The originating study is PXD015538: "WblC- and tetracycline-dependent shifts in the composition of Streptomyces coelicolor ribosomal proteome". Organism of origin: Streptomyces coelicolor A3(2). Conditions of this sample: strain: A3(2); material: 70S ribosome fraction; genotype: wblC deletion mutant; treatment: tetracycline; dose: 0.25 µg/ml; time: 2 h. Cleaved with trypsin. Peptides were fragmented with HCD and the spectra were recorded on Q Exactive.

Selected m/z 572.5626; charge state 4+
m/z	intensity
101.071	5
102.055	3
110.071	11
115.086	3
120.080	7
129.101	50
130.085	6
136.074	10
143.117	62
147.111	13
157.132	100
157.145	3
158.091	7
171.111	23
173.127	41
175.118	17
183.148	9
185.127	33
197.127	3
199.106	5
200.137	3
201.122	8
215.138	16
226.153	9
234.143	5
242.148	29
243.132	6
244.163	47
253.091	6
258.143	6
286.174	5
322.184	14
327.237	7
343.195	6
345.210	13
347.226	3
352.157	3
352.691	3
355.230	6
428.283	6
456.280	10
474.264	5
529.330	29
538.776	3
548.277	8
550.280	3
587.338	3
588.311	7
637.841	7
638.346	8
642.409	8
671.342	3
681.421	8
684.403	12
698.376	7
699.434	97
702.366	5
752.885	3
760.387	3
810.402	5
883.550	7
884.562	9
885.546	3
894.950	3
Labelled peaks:
102.06: imm. E
120.08: imm. F
158.09: y1-NH3
173.13: a2
175.12: y1
201.12: b2
258.14: b3
322.18: y2
352.69: y5++
538.78: y8++
548.28: y4
588.31: y9++
637.84: y10++
638.35: y10++ M+1
702.37: y11++
752.89: y12++
894.95: y15++
ID: SLGLKGINTQ[Deamidated]VVKEDRPEFR, 0.95
PTMs: deamidation on Q10; Molecular formula: C100H167N29O32; Precursor mass error: -5.2 ppm; Share of listed intensity explained: 17%; Protein: Large ribosomal subunit protein uL30 (rpmD, P46789); Taxon: Streptomyces coelicolor; Stretches of unproven order: S1-L2, L4-K5, G6-N8, K13-D15, P17-E18